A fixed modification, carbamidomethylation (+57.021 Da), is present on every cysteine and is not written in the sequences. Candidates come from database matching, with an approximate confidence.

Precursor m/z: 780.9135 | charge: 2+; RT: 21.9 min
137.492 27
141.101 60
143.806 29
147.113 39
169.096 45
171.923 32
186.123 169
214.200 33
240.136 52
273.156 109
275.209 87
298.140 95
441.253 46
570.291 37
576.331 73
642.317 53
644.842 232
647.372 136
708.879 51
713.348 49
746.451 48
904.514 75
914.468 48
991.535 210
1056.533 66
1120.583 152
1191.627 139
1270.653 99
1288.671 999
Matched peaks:
y1 147.113
y2 275.209
y5 576.331
y6 647.372
y7 746.451
y9 904.514
y10 991.535
y11 1120.583
y12 1191.627
y13 1288.671
y13^2+ 644.842
y14^2+ 708.879
b3 273.156
b5 441.253
b6 570.291
b10 914.468
b12 1056.533
y13-H2O 1270.653
int. PA-CO 141.101
int. PA 169.096
int. GK 186.123
int. PAE 298.140
Shortlist:
  SGKPAESSAVAATEKK: 99%
Modifications: none; Molecular formula: C65H113N19O25; Monoisotopic mass: 1559.8155 Da; Bonds covered: 12 of 15; Source protein: NADH dehydrogenase [ubiquinone] 1 alpha subcomplex subunit 7 (NDUFA7, O95182); Protein positions: 78-93; Protein's organism: Homo sapiens; Specificity: one end was not made by the enzyme; Order not fixed by the main ion series: S1-G2, S8-A9, T13-E14

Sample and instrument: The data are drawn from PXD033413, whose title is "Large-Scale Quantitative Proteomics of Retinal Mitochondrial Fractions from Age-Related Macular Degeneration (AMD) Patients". The sample material stems from Homo sapiens. Peptides were generated by digestion with trypsin. Instrument = Orbitrap Fusion Lumos.